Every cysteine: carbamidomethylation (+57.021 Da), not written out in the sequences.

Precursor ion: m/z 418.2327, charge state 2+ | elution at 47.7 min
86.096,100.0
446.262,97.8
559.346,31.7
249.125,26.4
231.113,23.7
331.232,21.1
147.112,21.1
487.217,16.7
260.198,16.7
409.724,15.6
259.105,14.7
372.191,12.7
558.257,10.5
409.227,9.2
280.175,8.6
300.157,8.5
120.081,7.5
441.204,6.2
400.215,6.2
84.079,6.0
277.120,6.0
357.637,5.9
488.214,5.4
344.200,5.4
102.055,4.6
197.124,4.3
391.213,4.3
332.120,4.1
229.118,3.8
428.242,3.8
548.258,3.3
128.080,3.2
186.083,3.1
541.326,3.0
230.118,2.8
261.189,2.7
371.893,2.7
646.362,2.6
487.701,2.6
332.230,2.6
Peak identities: y1+ = 147.112; y2+ = 260.198; y3+ = 331.232; y4+ = 446.262; y5+ = 559.346; y5++ = 280.175; b2+ = 277.120; y4-H2O+ = 428.242; y5-H2O+ = 541.326; b2-H2O+ = 259.105; b3-H2O+ = 372.191; b4-H2O+ = 487.217; b5-H2O+ = 558.257; a1+ = 102.055; a2+ = 249.125; parent-H2O++ = 409.227; parent-NH3++ = 409.724; int LD = 229.118; int LDA = 300.157; imm(L/I) = 86.096; imm(F) = 120.081
Best hit: EFLDALK
Reliability: 99%
Elemental formula: C39H62N8O12
Calculated monoisotopic mass: 834.4487 Da
Precursor error: +2.5 ppm
Backbone bonds with an ion: 5 of 6

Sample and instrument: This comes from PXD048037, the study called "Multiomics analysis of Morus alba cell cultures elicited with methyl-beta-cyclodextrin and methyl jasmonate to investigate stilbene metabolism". Sample: Morus alba. Sample details: material: suspension culture cells; extract: total protein, phenol extraction, tryptic digest; time: 72 h. The digestion used trypsin. Recorded with CID fragmentation (instrument: 6550 iFunnel Q-TOF LC/MS).